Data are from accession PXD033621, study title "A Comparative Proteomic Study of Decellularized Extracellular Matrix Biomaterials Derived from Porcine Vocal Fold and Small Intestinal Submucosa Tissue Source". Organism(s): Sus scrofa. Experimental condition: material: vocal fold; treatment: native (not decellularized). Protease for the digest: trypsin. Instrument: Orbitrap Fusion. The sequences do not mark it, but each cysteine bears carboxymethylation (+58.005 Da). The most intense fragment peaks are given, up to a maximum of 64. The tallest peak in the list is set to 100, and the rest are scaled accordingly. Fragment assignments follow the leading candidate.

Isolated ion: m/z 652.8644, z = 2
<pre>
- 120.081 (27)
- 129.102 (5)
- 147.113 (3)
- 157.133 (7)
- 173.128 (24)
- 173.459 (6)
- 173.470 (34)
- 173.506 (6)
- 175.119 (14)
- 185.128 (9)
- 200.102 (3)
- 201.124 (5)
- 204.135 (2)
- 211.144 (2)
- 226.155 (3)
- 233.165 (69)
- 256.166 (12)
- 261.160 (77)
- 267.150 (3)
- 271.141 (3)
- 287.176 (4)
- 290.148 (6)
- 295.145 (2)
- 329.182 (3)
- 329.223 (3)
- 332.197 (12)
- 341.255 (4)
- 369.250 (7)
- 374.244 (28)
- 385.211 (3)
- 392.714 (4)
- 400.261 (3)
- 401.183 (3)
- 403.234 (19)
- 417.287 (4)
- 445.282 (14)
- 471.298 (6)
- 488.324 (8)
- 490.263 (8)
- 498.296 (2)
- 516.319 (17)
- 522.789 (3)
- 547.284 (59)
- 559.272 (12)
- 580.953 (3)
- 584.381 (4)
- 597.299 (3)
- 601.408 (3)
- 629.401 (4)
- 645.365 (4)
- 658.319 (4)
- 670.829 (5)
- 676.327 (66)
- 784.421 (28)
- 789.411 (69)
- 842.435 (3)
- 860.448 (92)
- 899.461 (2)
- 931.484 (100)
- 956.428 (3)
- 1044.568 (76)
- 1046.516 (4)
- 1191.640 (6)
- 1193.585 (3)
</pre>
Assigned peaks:
175.119: y1
290.148: y2
403.234: y3
490.263: y4
547.284: y5
676.327: y6
789.411: y7
860.448: y8
931.484: y9
1044.568: y10
522.789: y10++
1191.640: y11
261.160: b2
374.244: b3
445.282: b4
516.319: b5
629.401: b6
658.319: y6-H2O
842.435: y8-H2O
233.165: a2
417.287: a4
488.324: a5
601.408: a6
157.133: LA-CO internal
185.128: LA internal
256.166: LAA internal
332.197: FLA internal
369.250: LAAL internal
385.211: AALE internal
120.081: imm F
Sequences that fit:
1) LFLAALEGSLDR | 0.99
Monoisotopic mass: 1303.7136 Da
Precursor error: +0.5 ppm
Bonds covered: 11 of 11
Order not shown by the fragments: none
Looks chimeric with: SIQAAFFFFDPKPAEDK [z=3] - y1 147.113, b2 201.124, b3 329.182, y5 559.272, y7 784.421, y9 1046.516, y10 1193.585